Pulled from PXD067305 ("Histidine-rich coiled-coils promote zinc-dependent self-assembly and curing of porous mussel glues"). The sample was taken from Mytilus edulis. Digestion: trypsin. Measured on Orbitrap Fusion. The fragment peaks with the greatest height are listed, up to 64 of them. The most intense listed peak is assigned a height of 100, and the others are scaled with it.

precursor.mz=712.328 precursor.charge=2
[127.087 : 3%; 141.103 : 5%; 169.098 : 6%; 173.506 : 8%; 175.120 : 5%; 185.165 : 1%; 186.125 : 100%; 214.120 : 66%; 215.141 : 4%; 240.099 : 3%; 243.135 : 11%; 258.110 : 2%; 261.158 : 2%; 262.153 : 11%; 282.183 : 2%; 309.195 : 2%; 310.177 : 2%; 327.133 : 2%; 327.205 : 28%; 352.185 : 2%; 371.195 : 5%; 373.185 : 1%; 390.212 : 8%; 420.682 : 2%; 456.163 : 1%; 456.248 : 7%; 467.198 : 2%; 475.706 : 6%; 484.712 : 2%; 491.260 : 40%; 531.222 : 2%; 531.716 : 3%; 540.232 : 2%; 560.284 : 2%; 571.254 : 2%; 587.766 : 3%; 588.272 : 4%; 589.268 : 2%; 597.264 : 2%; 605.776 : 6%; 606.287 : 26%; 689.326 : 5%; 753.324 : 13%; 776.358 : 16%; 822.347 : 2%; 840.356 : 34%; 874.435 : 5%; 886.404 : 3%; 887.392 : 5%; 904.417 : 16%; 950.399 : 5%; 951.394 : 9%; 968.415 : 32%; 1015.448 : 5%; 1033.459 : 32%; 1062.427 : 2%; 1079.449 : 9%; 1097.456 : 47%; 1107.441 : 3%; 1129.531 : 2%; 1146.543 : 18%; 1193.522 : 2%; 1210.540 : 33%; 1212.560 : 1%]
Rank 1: NVIEQSM(+15.99)N(+0.98)TQSR 99%
Mods: oxidation on M7 and deamidation on N8 | Explained intensity: 89% | Cleavages seen: 10 of 11 | Precursor neutral mass: 1422.641 Da | Residues the ladder does not order: N1-V2
Fragment matches:
- 175.120: y1
- 186.125: a2
- 214.120: b2
- 215.141: internal-IE-CO
- 240.099: internal-EQ-H2O
- 243.135: internal-IE
- 258.110: internal-EQ
- 262.153: y2
- 309.195: b3-H2O
- 310.177: b3-NH3
- 327.205: b3
- 371.195: internal-IEQ
- 373.185: y3-NH3
- 390.212: y3
- 420.682: y7++
- 456.248: b4
- 475.706: y8-H2O++
- 484.712: y8++
- 491.260: y4
- 540.232: y9-H2O++
- 588.272: y5-H2O
- 597.264: y10-NH3++
- 605.776: y10++
- 606.287: y5
- 689.326: y6-CH4SO
- 753.324: y6
- 776.358: y7-CH4SO
- 822.347: y7-H2O
- 840.356: y7
- 904.417: y8-CH4SO
- 950.399: y8-H2O
- 951.394: y8-NH3
- 968.415: y8
- 1033.459: y9-CH4SO
- 1079.449: y9-H2O
- 1097.456: y9
- 1146.543: y10-CH4SO
- 1193.522: y10-NH3
- 1210.540: y10